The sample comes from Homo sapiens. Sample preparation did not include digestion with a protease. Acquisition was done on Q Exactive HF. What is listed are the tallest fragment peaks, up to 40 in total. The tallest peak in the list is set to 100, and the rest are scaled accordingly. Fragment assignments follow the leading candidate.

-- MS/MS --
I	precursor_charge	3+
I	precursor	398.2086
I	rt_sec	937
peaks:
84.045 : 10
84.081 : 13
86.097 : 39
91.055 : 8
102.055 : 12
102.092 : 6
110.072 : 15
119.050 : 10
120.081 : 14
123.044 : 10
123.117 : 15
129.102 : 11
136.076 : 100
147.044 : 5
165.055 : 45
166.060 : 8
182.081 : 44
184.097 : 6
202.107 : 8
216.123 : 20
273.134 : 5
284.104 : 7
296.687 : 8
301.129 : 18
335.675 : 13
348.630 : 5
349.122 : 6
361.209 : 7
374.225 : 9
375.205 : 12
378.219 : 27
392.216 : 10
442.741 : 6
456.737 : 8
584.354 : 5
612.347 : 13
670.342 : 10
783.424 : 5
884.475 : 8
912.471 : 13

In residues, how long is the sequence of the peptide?
Residues: 9.

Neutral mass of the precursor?
A neutral mass of 1191.604 Da follows from (m/z − 1.00728) × 3.

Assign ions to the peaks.
84.045 Imm-E-H2O; 86.097 Imm-L/I; 102.055 Imm-E; 110.072 Imm-H; 136.076 Imm-Y; 182.081 y1+; 273.134 a2+; 301.129 b2+; 335.675 b5++; 392.216 b6++; 456.737 b7++; 670.342 b5+; 783.424 b6+; 884.475 a7+; 912.471 b7+

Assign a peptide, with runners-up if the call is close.
YHVRNIEVY
Posterior probability: 99%